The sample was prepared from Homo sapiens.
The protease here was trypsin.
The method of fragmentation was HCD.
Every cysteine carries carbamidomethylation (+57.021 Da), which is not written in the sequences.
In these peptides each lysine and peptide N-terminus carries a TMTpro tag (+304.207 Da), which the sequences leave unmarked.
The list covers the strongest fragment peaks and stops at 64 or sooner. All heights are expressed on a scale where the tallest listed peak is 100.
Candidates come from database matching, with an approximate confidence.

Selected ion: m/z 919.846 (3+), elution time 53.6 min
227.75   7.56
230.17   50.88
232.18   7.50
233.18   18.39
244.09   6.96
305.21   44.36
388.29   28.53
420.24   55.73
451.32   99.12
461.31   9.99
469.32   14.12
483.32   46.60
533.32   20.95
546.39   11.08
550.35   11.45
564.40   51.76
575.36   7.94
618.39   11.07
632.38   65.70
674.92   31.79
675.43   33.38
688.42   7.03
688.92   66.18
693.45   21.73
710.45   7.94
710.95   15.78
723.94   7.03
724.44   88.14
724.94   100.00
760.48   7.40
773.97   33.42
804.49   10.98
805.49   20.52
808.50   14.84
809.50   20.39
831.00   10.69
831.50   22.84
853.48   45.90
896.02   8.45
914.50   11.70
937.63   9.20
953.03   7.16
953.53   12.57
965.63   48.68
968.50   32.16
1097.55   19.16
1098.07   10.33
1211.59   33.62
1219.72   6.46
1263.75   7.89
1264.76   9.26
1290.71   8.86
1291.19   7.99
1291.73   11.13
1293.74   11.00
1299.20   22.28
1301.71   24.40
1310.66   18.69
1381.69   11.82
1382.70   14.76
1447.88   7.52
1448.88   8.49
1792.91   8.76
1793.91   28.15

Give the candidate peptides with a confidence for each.
#1 DLKPSNLAVNEDCELK	0.99

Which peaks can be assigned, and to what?
int(NE) 244.09, tag ion 305.21, b1 420.24, y1 451.32, b3++ 483.32, b2 533.32, y2-H2O 546.39, y2 564.40, b5++ 575.36, b6++ 632.38, y3-H2O 675.43, b7++ 688.92, y3 693.45, b8++ 724.44, b8++ iso1 724.94, b9++ 773.97, b10++ 831.00, y4 853.48, a3 937.63, b12++ 953.03, b12++ iso1 953.53, b3 965.63, y5 968.50, y6 1097.55, y7 1211.59, b6 1263.75, b6 iso1 1264.76, y8 1310.66, y9 1381.69, y9 iso1 1382.70, b8 1447.88, b8 iso1 1448.88, y13 1792.91